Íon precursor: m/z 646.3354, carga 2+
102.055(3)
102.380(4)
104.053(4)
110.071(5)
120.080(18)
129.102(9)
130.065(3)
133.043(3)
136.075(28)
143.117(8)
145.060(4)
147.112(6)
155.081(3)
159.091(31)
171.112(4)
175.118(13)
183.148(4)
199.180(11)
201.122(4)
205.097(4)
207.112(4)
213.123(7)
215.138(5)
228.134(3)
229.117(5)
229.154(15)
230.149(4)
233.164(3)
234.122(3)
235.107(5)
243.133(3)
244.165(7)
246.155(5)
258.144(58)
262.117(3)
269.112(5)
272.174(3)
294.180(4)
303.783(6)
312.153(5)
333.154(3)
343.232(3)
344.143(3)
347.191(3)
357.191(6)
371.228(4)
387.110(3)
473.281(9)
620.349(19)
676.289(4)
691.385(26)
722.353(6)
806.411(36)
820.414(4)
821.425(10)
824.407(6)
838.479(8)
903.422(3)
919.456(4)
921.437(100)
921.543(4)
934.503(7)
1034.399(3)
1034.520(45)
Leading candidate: SGLIDDAFNLAR (high)
Modified residues: none
Elemental formula: C56H90N16O19
Mass error: -0.4 ppm
Share of listed intensity explained: 59%
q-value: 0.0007
Stretches of unproven order: S1-G2, N9-L10
Fragment ions: 120.08 (Imm-F), 143.12 (int GL-CO), 145.06 (b2), 171.11 (int GL), 175.12 (y1), 201.12 (int ID-CO), 228.13 (int NL), 229.12 (int ID), 230.15 (a3), 234.12 (int FN-CO), 246.16 (y2), 258.14 (b3), 262.12 (int FN), 333.15 (int AFN), 343.23 (a4), 344.14 (int IDD), 371.23 (b4), 473.28 (y4), 620.35 (y5), 691.39 (y6), 806.41 (y7), 903.42 (y8-H2O), 921.44 (y8), 1034.52 (y9)

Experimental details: Sample source (organism): Actinia fragacea. Sample conditions: extract: SDT buffer protein extract, trypsin digest. Proteins were subjected to digestion with trypsin. Mass spectrometer Q Exactive HF, fragmentation HCD.